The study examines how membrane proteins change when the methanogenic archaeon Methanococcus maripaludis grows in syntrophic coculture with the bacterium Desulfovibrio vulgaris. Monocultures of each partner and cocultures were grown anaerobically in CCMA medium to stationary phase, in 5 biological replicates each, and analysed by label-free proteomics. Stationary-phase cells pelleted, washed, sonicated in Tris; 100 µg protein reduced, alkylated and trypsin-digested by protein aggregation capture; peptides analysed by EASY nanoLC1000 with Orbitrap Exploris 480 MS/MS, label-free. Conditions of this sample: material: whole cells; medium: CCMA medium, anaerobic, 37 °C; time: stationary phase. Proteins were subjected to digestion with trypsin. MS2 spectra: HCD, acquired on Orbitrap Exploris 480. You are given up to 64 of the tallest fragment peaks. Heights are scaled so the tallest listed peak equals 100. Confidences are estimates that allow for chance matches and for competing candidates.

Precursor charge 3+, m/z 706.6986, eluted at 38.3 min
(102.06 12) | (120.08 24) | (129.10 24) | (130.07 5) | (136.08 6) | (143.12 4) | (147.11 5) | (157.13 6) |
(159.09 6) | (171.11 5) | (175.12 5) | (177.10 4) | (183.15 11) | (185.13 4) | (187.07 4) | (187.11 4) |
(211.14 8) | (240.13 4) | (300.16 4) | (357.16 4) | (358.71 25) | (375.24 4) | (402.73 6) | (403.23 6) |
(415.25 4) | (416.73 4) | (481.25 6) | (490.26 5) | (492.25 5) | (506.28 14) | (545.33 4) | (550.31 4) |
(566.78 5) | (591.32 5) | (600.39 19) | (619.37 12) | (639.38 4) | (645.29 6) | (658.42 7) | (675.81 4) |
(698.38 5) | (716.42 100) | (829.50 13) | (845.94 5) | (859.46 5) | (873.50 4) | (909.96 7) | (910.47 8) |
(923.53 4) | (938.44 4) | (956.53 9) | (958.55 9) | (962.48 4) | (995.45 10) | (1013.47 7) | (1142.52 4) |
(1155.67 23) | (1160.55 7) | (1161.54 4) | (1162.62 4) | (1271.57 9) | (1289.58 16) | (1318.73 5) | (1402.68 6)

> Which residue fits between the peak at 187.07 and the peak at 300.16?
The distance between the peaks is 113.09, which fits the residue mass of leucine or isoleucine (L/I), 113.08.

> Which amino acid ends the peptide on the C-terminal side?
Arginine (R).

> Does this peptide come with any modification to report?
No.

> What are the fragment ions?
* 175.12 = y1
* 375.24 = y3
* 506.28 = y4
* 619.37 = y5
* 716.42 = y6
* 358.71 = y6++
* 829.50 = y7
* 415.25 = y7++
* 958.55 = y8
* 1162.62 = y10
* 845.94 = y14++
* 909.96 = y15++
* 187.07 = b2
* 300.16 = b3
* 1013.47 = b9
* 1160.55 = b10
* 1289.58 = b11
* 645.29 = b11++
* 1402.68 = b12
* 938.44 = b8-H2O
* 995.45 = b9-H2O
* 1142.52 = b10-H2O
* 1271.57 = b11-H2O
* 102.06 = a1
* 143.12 = int GL-CO
* 171.11 = int GL
* 183.15 = int LP-CO
* 211.14 = int LP
* 120.08 = imm(F)
* 910.47 = y15++ isotope

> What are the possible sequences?
EGLQNREEGFELPLMSLR, 0.99

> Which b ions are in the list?
b2, b3, b9, b10, b11 and b12.

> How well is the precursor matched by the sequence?
The calculated value is m/z 706.6931, and the resulting error is +7.8 ppm.

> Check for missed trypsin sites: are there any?
Cleavage did not occur after R6; the total is 1.

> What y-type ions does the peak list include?
y1, y3, y4, y5, y6, y7, y8, y10, y14 and y15.